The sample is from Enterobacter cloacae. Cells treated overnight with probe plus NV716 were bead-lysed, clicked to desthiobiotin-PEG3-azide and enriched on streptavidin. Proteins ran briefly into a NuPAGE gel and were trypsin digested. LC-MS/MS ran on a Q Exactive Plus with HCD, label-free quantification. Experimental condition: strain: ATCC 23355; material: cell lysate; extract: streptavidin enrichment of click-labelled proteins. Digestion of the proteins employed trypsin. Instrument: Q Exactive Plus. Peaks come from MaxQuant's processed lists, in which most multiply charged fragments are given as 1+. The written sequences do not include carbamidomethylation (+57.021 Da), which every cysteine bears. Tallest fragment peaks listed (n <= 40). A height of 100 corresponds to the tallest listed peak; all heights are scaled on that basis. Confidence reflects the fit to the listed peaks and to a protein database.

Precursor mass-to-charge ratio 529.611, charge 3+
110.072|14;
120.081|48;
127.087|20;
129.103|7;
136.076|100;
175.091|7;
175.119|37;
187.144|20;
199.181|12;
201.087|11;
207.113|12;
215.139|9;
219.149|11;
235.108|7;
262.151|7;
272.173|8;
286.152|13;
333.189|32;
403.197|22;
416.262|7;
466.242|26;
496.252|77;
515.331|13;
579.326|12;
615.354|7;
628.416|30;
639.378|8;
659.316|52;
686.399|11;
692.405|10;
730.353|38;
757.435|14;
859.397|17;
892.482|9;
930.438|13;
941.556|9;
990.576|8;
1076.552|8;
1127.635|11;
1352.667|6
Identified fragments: 136.076 [imm. Y], 175.119 [y1], 187.144 [a2], 201.087 [internal AE], 207.113 [internal AY-CO], 215.139 [b2], 235.108 [internal AY], 262.151 [y2], 333.189 [y3], 496.252 [y4], 639.378 [b6-H2O], 659.316 [y5], 730.353 [y6], 859.397 [y7], 930.438 [y8]
What it could be:
1) TLTK(+43.01)AVAEAYYASR - 0.90
Intensity explained: 56%
Bonds covered: 9 of 13
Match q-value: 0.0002
From protein: Glycine--tRNA ligase alpha subunit (glyQ, A0A144S3Z5)
Residues: 278-291
Organism: Enterobacter cloacae
Order not fixed by the main ion series: T1-L2, T3-V6